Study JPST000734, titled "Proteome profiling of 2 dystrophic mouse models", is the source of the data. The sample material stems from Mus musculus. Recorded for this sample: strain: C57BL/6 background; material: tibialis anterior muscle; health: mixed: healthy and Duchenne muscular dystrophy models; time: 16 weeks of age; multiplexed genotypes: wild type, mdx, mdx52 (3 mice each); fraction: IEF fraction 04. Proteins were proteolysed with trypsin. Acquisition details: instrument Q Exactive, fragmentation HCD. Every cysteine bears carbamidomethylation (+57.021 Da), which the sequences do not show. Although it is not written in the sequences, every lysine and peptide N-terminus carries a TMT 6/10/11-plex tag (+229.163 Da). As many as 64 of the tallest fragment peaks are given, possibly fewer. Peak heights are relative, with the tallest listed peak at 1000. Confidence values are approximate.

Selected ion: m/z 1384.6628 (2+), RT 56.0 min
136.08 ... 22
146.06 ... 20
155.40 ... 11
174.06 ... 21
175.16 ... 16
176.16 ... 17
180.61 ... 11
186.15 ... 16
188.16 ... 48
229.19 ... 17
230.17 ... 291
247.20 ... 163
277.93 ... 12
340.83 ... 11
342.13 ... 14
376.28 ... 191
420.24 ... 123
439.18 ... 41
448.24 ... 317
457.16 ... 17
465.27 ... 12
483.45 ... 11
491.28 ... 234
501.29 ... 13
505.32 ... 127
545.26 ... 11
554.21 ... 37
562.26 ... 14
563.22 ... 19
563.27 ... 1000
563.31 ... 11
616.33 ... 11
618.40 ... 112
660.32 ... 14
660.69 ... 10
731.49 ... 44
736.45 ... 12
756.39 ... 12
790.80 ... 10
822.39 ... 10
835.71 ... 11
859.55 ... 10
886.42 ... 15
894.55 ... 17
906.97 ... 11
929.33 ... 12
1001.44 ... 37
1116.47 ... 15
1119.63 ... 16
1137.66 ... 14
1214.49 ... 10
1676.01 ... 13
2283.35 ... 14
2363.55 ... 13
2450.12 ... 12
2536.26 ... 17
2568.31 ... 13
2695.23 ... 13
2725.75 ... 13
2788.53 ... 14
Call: W(+31.99)DPPEDDGGCEIQNYILEK (good, 90%)
Elemental formula: C115[13C]8H184N26[15N]2O42S | Intensity explained: 72% | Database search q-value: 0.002 | Source protein: Titin (Ttn, A2ASS6) | Protein positions: 20106-20124 | Organism: Mus musculus | Observed mass: 2767.311 Da | Stretches of unproven order: P4-E5, G8-N14
Explained peaks:
mz,ion
376.28,y1
505.32,y2
618.40,y3
731.49,y4
894.55,y5
448.24,b1
563.27,b2
660.32,b3
886.42,b5
1001.44,b6
1116.47,b7
1119.63,y7-NH3
545.26,b2-H2O
420.24,a1
342.13,internal PED
439.18,internal DPPE
457.16,internal PEDD
554.21,internal PPEDD
136.08,immonium Y
230.17,tag ion